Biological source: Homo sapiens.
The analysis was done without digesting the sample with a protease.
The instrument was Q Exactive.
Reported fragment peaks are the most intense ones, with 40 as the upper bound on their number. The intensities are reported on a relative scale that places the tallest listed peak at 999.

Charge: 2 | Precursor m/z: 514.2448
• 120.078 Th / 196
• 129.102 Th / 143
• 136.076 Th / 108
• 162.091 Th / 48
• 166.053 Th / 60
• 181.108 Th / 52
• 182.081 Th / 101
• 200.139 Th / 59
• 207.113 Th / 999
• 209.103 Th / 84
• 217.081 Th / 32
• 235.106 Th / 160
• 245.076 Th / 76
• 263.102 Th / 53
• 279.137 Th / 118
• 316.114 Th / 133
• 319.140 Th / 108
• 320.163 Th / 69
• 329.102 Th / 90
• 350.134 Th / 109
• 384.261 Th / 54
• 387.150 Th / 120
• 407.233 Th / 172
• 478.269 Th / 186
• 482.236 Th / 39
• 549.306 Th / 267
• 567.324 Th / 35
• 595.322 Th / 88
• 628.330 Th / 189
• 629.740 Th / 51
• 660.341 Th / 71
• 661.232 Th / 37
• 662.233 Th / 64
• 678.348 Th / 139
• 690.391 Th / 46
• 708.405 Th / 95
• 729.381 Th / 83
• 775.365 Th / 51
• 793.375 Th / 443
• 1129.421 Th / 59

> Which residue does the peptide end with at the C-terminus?
M, methionine.

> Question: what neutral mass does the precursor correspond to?
1026.475 Da [(m/z − 1.00728) × 2].

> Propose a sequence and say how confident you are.
SFDEAAKIM[Oxidation]
Match probability: 99%

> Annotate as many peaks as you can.
y1: 166.053
int AK: 200.139
a2: 207.113
int DE-CO: 217.081
b2: 235.106
int DE: 245.076
int FD: 263.102
y2: 279.137
int DEA: 316.114
b3: 350.134
int AAKI: 384.261
int DEAA: 387.150
y3: 407.233
y4: 478.269
y5: 549.306
y6-H2O: 660.341
y6: 678.348
y7-CH4SO: 729.381
y7-H2O: 775.365
y7: 793.375